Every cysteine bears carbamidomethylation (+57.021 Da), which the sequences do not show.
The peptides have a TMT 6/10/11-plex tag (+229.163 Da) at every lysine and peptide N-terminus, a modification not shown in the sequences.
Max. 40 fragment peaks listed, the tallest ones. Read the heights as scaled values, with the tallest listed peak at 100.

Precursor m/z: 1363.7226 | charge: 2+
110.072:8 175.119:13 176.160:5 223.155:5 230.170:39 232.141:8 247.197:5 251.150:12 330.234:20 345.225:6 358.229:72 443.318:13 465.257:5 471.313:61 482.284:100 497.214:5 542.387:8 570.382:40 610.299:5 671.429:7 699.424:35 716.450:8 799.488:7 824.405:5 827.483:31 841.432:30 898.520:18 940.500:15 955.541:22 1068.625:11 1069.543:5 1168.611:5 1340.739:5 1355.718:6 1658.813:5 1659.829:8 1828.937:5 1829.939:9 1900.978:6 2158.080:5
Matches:
1) QLVEQAGISNAAFVEVPFDHLGR (secure)
Modified residues: only the fixed ones
Elemental formula: C120[13C]4H193N32[15N]O36
Calculated mass: 2725.4391 Da
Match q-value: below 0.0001
Protein match: Allophycocyanin, beta subunit (apcF, O50209)
Position in protein: 140-162
Observed mass: 2725.431 Da
Order not fixed by the main ion series: S9-A11, A12-F13, P17-D19
Marked peaks:
110.072 imm(H)
175.119 y1
223.155 internal HL-CO
230.170 whole tag
232.141 y2
251.150 internal HL
330.234 a1
345.225 y3
358.229 b1
443.318 a2
465.257 y4-NH3
471.313 b2
482.284 y4
497.214 internal PFDH
542.387 a3
570.382 b3
610.299 internal PFDHL
671.429 a4
699.424 b4
799.488 a5
824.405 y7-NH3
827.483 b5
841.432 y7
898.520 b6
940.500 y8
955.541 b7
1068.625 b8
1069.543 y9
1168.611 y10
1340.739 b11
1828.937 y17
1829.939 y17 isotope

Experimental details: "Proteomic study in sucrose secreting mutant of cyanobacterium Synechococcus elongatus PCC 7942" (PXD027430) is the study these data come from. The sample was sourced from Synechococcus elongatus PCC 7942 = FACHB-805. Conditions of this sample: strain: PCC 7942. Protein cleavage by trypsin. Mass spectrometer used: Q Exactive HF.